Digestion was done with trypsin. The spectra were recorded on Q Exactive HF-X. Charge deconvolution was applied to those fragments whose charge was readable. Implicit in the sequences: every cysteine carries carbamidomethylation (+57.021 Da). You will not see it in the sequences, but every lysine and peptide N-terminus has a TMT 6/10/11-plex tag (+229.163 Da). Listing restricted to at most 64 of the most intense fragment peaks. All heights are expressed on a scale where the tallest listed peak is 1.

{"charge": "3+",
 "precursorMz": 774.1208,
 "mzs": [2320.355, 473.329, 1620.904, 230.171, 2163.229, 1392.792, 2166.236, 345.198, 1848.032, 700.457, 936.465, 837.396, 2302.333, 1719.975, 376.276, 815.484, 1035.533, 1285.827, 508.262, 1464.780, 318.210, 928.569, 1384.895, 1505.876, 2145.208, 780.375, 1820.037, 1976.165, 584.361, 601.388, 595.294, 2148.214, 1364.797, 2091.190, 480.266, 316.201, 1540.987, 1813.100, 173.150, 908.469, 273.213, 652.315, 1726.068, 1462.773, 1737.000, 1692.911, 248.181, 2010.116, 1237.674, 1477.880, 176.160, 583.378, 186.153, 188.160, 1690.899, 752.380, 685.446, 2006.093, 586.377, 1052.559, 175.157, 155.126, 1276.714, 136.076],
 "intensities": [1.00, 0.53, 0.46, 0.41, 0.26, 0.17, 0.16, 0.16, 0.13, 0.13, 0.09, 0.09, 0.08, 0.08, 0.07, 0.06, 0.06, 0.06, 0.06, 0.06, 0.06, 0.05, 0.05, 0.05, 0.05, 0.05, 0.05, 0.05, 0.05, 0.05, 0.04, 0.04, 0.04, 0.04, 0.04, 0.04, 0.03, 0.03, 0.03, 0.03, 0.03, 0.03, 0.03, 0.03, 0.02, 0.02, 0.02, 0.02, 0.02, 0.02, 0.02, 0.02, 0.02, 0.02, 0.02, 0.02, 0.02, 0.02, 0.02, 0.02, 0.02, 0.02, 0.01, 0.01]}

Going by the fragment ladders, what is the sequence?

Since the precursor at m/z 774.1208 has charge 3+, its neutral mass is 2319.341 Da.

y series, read from the C-terminus, beginning at water plus a proton (19.018):
y1 376.276: +357.258 = K(+229.16)
y2 473.329: +97.053 = P
y3 601.388: +128.059 = Q
y4 700.457: +99.069 = V
y5 815.484: +115.027 = D
y6 928.569: +113.085 = L/I
y7 1285.827: +357.258 = K(+229.16)
y8 1384.895: +99.068 = V
y(n) 1540.987: +156.092 = a gap consistent with R, or G + V
y(n) 1726.068: +185.081 = a gap consistent with A + N, or G + Q
y(n) 1813.100: +87.032 = S
y(n) 1976.165: +163.065 = Y
Subtracting the last y ion from MH+: 344.18 = D with the terminal +229.16

The b-ion series, read from the N-terminus, with a start of 1.007 (one proton):
b1 345.198: +344.191 = D with the terminal +229.16
b2 508.262: +163.064 = Y
b3 595.294: +87.032 = S
b4 652.315: +57.021 = G
b5 780.375: +128.060 = Q
b6 837.396: +57.021 = G
b7 936.465: +99.069 = V
b8 1035.533: +99.068 = V
b9 1392.792: +357.259 = K(+229.16)
b10 1505.876: +113.084 = L/I
b11 1620.904: +115.028 = D
b12 1719.975: +99.071 = V
b13 1848.032: +128.057 = Q
(MH+ - H2O) less the final b ion: 454.31 = a gap consistent with K(+229.16) + P

The peptide in the match is DYSGQGVVKLDVQPK, at 2319.341 Da by calculation. The ladders do not distinguish L from I.

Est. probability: 0.99
Explained peaks:
m/z 136.076: imm(Y)
m/z 230.171: cleaved tag
m/z 345.198: b(1)
m/z 376.276: y(1)
m/z 473.329: y(2)
m/z 480.266: a(2)
m/z 508.262: b(2)
m/z 583.378: y(3)-H2O
m/z 584.361: y(3)-NH3
m/z 586.377: KLD internal
m/z 595.294: b(3)
m/z 601.388: y(3)
m/z 652.315: b(4)
m/z 685.446: VKLD internal
m/z 700.457: y(4)
m/z 752.380: a(5)
m/z 780.375: b(5)
m/z 815.484: y(5)
m/z 837.396: b(6)
m/z 908.469: a(7)
m/z 928.569: y(6)
m/z 936.465: b(7)
m/z 1035.533: b(8)
m/z 1285.827: y(7)
m/z 1364.797: a(9)
m/z 1384.895: y(8)
m/z 1392.792: b(9)
m/z 1477.880: a(10)
m/z 1505.876: b(10)
m/z 1540.987: y(10)
m/z 1620.904: b(11)
m/z 1719.975: b(12)
m/z 1726.068: y(12)
m/z 1813.100: y(13)
m/z 1820.037: a(13)
m/z 1848.032: b(13)
m/z 1976.165: y(14)
m/z 2320.355: parent